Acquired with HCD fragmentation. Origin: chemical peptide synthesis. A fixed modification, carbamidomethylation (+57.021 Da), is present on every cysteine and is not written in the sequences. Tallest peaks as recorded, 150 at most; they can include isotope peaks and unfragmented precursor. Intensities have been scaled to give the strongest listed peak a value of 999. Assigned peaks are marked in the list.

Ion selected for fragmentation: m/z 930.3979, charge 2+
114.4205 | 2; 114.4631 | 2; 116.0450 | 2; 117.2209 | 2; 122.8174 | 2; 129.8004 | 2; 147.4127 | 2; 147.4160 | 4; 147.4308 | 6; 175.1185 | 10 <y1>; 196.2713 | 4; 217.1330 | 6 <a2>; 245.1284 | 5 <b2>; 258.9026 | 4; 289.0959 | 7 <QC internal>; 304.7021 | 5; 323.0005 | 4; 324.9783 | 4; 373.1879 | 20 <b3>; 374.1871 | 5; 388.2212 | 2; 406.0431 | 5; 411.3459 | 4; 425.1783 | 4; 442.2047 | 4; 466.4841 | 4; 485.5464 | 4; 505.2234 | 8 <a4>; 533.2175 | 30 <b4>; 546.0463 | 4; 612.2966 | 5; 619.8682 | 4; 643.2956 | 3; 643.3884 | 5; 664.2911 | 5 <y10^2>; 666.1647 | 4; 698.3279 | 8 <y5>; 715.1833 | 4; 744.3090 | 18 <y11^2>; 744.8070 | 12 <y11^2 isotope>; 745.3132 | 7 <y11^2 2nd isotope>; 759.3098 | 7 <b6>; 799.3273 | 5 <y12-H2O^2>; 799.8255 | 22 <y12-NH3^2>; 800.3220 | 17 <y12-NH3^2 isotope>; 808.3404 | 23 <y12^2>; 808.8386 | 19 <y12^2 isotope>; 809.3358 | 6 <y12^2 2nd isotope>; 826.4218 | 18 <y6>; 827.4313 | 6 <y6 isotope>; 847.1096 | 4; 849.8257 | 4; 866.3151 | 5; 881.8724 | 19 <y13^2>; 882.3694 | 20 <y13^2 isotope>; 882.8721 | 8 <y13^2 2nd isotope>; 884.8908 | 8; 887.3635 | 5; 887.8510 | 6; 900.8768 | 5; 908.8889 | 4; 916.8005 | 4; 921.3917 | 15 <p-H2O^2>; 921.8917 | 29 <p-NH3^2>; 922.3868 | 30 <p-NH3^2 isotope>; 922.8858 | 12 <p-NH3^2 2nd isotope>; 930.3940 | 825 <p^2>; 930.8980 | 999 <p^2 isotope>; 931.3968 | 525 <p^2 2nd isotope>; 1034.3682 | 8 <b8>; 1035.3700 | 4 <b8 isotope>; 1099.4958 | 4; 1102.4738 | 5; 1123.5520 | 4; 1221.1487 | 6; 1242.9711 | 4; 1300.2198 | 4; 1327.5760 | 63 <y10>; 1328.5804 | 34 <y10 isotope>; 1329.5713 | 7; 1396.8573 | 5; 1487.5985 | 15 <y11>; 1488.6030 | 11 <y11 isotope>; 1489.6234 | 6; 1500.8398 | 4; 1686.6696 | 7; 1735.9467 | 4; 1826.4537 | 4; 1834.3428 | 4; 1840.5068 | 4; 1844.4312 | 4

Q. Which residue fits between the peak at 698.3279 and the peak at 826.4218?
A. The gap amounts to 128.0939; the matching residue is lysine (K) at residue mass 128.0950.

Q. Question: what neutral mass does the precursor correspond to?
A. That works out to 1858.781 Da: (m/z − 1.00728) × 2.

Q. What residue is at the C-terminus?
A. R, arginine.

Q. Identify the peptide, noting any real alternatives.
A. PFQCPECDKSYCIR, 99%